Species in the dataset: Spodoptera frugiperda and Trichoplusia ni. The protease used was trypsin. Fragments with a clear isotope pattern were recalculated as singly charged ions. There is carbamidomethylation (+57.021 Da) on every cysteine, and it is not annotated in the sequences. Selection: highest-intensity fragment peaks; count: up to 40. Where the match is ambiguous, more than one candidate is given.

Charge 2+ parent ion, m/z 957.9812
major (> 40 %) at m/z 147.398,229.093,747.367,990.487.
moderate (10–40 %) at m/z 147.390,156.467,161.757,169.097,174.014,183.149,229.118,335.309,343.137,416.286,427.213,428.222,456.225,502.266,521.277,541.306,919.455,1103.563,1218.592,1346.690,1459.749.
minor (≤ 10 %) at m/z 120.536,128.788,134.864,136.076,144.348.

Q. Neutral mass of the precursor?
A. 1913.948 Da, i.e. (m/z − 1.00728) × 2.

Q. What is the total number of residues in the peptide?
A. Length: 17 residues.

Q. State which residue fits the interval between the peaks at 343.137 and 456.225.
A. The observed gap, 113.088, agrees with the residue mass of leucine or isoleucine (L/I), 113.084.

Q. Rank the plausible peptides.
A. NNNLLQDIATAPECLTK, 99%

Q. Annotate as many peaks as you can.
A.
mz,ion
521.277,y4
747.367,y6
919.455,y8
990.487,y9
1103.563,y10
1218.592,y11
1459.749,y13
229.093,b2
343.137,b3
456.225,b4
428.222,a4
169.097,internal AP
229.118,internal DI